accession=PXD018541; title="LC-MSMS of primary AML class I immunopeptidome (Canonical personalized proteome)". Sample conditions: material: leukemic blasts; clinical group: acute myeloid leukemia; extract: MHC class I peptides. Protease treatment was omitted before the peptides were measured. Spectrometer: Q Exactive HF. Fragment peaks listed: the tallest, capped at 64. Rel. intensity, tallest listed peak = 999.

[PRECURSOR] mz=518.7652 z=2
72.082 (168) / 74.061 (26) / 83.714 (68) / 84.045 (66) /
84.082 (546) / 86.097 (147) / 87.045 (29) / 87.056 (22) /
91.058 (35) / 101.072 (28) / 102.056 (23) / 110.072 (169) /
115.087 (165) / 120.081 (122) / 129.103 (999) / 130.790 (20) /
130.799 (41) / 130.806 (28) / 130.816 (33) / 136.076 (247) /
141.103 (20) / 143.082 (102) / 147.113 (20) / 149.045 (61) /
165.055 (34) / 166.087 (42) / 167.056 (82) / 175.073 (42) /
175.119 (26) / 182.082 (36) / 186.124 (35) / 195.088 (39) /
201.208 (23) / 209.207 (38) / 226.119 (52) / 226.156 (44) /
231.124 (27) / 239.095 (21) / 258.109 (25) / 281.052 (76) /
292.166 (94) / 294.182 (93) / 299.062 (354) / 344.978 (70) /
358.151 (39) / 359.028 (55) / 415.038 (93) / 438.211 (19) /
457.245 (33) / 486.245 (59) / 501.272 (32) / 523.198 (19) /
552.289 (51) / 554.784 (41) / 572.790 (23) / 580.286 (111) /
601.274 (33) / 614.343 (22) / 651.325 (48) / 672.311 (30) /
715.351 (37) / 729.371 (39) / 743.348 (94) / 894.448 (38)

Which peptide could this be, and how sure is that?
AADKGHYKF
P(correct): 0.99

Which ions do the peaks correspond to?
immonium K-NH3 = 84.082, immonium Y = 136.076, immonium H = 110.072, a2 = 115.087, immonium F = 120.081, b6 = 580.286, b2 = 143.082, b7 = 743.348, y2 = 294.182, internal-KGHY = 486.245, a6 = 552.289, y5 = 651.325, y1 = 166.087, internal-GHY = 358.151, y7 = 894.448, a7 = 715.351, y3 = 457.245, b3 = 258.109, internal-DKGH = 438.211

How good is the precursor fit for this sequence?
The expected m/z is 518.7642, making the error +2.0 ppm.